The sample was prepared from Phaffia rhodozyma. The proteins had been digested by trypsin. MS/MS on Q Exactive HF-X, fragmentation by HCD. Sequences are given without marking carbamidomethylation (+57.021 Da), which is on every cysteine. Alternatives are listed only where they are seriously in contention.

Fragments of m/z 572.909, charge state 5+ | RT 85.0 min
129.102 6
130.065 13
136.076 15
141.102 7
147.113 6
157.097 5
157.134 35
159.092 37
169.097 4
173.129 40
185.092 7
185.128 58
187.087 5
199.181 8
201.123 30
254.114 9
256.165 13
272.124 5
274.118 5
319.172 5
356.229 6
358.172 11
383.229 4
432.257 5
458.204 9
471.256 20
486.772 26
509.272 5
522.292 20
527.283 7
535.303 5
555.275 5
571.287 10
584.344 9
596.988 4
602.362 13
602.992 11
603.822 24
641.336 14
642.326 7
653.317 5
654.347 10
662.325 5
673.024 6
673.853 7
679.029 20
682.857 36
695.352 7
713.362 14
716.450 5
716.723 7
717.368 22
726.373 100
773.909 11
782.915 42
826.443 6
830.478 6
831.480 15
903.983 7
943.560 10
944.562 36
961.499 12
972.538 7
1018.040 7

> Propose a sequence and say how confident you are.
LAAPSSWLLDK(+114.04)LSGTYAPRPSPGPHK
How sure: very high, 99%
Other possibilities: n/a

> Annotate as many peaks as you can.
726.373 = y14(2+); 185.128 = b2; 782.915 = y15(2+); 173.129 = internal LS-CO; 159.092 = immonium W; 682.857 = y13(2+); 157.134 = a2; 201.123 = internal LS; 486.772 = y9(2+); 603.822 = y11(2+); 717.368 = y14-H2O(2+); 679.029 = y18(3+); 522.292 = y10(2+); 471.256 = internal LDK(+114.04); 136.076 = immonium Y; 713.362 = b7; 641.336 = y17(3+); 256.165 = b3; 961.499 = y17(2+); 773.909 = y15-H2O(2+); 602.992 = y16(3+); 358.172 = internal DK(+114.04); 571.287 = internal PSSWL; 654.347 = y12(2+); 254.114 = internal PSS-H2O; 584.344 = internal LLDK(+114.04); 458.204 = internal PSSW; 673.853 = y13-H2O(2+); 903.983 = y16(2+); 695.352 = b7-H2O; 141.102 = internal AP-CO; 716.723 = y19(3+); 185.092 = internal PS; 527.283 = b6; 1018.040 = y18(2+); 972.538 = y9; 356.229 = internal K(+114.04)L; 147.113 = y1; 826.443 = b8; 129.102 = y1-H2O; 509.272 = b6-H2O; 272.124 = internal PSS; 274.118 = internal SW; 535.303 = y5; 157.097 = internal PS-CO; 169.097 = internal AP

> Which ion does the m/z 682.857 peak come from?
m/z: 682.857 | Ion: y13(2+) | Description: the last 13 residues (GTYAPRPSPGPHK), charge 2+

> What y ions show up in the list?
y1, y5, y9, y10, y11, y12, y13, y14, y15, y16, y17, y18 and y19.